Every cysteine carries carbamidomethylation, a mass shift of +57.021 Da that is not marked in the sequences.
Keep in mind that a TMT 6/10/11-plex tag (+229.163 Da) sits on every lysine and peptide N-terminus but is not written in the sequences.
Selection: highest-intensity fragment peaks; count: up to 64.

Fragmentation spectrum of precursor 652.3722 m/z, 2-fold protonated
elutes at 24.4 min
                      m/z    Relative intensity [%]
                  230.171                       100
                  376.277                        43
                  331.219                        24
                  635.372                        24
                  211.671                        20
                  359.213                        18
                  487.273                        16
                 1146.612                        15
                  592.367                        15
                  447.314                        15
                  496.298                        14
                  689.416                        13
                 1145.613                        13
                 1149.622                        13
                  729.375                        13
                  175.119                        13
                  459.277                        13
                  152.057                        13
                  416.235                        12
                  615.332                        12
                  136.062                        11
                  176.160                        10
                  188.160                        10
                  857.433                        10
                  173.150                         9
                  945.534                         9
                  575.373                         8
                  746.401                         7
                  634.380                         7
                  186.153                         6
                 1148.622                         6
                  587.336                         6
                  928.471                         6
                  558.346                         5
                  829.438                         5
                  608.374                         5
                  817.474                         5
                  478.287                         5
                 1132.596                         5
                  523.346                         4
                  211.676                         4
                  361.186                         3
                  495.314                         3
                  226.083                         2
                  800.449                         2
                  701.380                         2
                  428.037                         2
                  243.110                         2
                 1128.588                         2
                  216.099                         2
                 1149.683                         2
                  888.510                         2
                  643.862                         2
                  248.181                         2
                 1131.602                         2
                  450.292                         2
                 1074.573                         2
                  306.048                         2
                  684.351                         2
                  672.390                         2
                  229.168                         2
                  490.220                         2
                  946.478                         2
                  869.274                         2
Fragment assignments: y1 = 376.277 | y2 = 447.314 | y3 = 575.373 | y4 = 689.416 | y5 = 817.474 | y6 = 888.510 | y7 = 945.534 | b1 = 359.213 | b2 = 416.235 | b3 = 487.273 | b4 = 615.332 | b5 = 729.375 | b6 = 857.433 | b7 = 928.471 | y3-NH3 = 558.346 | y4-NH3 = 672.390 | y5-NH3 = 800.449 | a1 = 331.219 | a3 = 459.277 | a4 = 587.336 | a5 = 701.380 | a6 = 829.438 | precursor-NH3++ = 643.862 | tag ion = 230.171
Best match: EGAQNQAK [0.99]
Mods: only the fixed ones
Molecular formula: C49[13C]8H96N14[15N]2O18
Theoretical neutral mass: 1302.7298 Da
Explained intensity: 56%
Backbone bonds with an ion: 7 of 7
From protein: Ribosome-binding protein 1 (Rrbp1, Q99PL5)
Species: Mus musculus
Peptide ends: one end was not made by the enzyme
Residues the ladder does not order: none

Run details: The sample was taken from Mus musculus. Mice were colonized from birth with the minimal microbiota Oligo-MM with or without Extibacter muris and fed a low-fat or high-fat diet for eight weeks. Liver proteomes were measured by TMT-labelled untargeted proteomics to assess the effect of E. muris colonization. Sample details: material: liver. Proteins were digested with trypsin. Note that the instrument was Q Exactive HF.